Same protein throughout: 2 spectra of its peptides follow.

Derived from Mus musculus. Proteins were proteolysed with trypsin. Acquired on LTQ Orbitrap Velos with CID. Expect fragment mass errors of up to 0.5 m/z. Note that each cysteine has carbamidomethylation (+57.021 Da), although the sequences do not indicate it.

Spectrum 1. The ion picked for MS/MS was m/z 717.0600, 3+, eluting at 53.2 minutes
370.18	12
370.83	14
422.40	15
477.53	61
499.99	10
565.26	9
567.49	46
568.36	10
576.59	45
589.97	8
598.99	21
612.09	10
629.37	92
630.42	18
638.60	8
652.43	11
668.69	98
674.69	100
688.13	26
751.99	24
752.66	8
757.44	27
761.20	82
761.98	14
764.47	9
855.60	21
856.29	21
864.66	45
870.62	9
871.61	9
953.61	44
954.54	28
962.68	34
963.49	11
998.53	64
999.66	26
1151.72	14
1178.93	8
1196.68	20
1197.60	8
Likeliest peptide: AGPPVPASHIAPTPVQPPM[Oxidation]IR (0.99)
Ion assignments:
422.40  b5
477.53  y8^2
499.99  b11^2
576.59  y10^2
589.97  b13-H2O^2
598.99  b13^2
612.09  y11^2
629.37  y5
630.42  y5 isotope
638.60  b14-H2O^2
668.69  y12^2
674.69  y19^3
751.99  b16-H2O^2
757.44  y6
761.20  b16^2
855.60  y16-H2O^2
864.66  y16^2
953.61  y8
954.54  y8 isotope
962.68  y18^2
998.53  b11
999.66  b11 isotope
1151.72  y10
1196.68  b13
1197.60  b13 isotope

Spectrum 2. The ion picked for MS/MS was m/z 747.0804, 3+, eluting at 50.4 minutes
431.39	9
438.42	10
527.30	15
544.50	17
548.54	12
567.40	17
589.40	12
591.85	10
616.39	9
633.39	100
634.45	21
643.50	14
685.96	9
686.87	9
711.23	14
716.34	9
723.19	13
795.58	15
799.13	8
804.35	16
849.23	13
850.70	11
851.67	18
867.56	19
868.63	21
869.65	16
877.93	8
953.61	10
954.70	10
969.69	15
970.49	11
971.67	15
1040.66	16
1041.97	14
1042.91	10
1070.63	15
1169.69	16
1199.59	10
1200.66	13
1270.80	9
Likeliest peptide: RDITFPPGSVEATQPVLKQR (0.99)
Ion assignments:
431.39  y3
544.50  y4
616.39  b5-NH3
633.39  b5
634.45  b5 isotope
643.50  y5
799.13  b15^2
804.35  y15^2
868.63  y7
953.61  b9-H2O
969.69  y8
970.49  y8 isotope
971.67  b9
1040.66  y9
1070.63  b10
1169.69  y10
1199.59  b11
1270.80  b12

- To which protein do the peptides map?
  AT-rich interactive domain-containing protein 1A (Arid1a, A2BH40).